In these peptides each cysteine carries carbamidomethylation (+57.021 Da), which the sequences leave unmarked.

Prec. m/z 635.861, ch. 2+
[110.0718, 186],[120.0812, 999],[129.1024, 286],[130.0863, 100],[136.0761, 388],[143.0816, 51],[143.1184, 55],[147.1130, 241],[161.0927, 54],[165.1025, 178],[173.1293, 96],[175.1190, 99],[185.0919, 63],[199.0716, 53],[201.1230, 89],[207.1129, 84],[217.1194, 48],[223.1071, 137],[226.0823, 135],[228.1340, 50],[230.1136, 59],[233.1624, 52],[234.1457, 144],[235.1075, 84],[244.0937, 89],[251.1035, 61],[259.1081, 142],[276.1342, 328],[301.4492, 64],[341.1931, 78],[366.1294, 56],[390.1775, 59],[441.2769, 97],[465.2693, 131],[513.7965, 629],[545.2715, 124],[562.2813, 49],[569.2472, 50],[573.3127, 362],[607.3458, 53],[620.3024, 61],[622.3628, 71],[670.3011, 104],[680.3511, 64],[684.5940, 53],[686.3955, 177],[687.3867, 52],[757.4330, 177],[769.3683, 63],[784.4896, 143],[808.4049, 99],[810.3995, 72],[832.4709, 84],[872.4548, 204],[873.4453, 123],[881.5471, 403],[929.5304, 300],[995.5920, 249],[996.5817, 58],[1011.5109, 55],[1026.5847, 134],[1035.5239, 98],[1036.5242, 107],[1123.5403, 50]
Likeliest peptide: FQNPPQSLVLK - firm
Mods: none; Share of listed intensity explained: 33%; Backbone bonds with an ion: 4 of 10; Organism: Danio rerio; Measured neutral mass: 1269.707 Da
Fragment ions: 147.1130 is y1 | 784.4896 is y7 | 881.5471 is y8 | 441.2769 is y8^2+ | 995.5920 is y9 | 276.1342 is b2 | 390.1775 is b3 | 129.1024 is y1-H2O | 130.0863 is y1-NH3 | 259.1081 is b2-NH3 | 120.0812 is imm F
Likely interfering peptide: FSYDAIGQNVR, charge 2, m/z 635.32; its peaks: 175.1190 is y1 | 235.1075 is b2 | 573.3127 is y5 | 686.3955 is y6 | 757.4330 is y7 | 872.4548 is y8 | 1035.5239 is y9

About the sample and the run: The sample was obtained from Danio rerio. Conditions of this sample: material: gastrointestinal tract. Digestion of the proteins employed trypsin. Tandem mass spectra were obtained on Q Exactive HF by means of HCD fragmentation.